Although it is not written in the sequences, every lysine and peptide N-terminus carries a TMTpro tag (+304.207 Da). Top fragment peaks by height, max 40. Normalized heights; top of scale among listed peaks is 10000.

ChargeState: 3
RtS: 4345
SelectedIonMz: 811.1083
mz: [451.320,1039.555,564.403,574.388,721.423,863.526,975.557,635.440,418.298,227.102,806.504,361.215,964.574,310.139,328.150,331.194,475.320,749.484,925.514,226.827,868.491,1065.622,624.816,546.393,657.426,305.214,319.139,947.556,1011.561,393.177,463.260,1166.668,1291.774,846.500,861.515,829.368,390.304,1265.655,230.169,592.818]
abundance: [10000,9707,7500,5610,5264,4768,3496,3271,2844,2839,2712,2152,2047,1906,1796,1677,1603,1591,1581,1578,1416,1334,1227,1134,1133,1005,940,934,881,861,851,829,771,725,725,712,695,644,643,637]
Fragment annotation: 227.102 is internal PE; 305.214 is whole tag; 310.139 is internal PET-H2O; 319.139 is internal FGN; 328.150 is internal PET; 390.304 is a1+; 418.298 is b1+; 451.320 is y1+; 475.320 is b2+; 546.393 is a3+; 564.403 is y2+; 574.388 is b3+; 635.440 is y3+; 657.426 is b4-CH4SO+; 721.423 is b4+; 749.484 is y4+; 806.504 is y5+; 846.500 is y6-NH3+; 861.515 is b6-CH4SO+; 863.526 is y6+; 868.491 is b5+; 925.514 is b6+; 947.556 is y7-NH3+; 964.574 is y7+; 975.557 is b7-CH4SO+; 1011.561 is a7+; 1039.555 is b7+; 1065.622 is y8+; 1166.668 is y9+; 1265.655 is b9+
Best hit: IGVM(ox)FGNPETTTGGNALK (prob. 99%)
PTMs: oxidation on M4 | Chemical formula: C94[13C]14H177N23[15N]4O33S | Monoisotopic mass: 2430.3074 Da | Intensity explained: 88% | Backbone bonds with an ion: 16 of 17 | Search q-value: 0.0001 | Source protein: Protein RecA (recA, P62212) | Residues: 209-226 | Organism: Bdellovibrio bacteriovorus | Observed mass: 2430.303 Da

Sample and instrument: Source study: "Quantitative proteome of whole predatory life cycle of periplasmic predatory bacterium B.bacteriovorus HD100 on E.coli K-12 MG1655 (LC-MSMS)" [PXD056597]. The sample originates from Bdellovibrio bacteriovorus HD100. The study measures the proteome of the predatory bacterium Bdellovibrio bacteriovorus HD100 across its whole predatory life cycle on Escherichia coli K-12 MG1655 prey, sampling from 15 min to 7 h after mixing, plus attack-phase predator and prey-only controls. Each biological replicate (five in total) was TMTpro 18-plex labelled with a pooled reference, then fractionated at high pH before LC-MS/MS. Recorded for this sample: strain: HD100 and K-12 MG1655; material: cell pellet; genotype: wild type; medium: Ca/HEPES buffer. The enzyme used for digestion was trypsin. What were the spectra measured on? Orbitrap Fusion Lumos.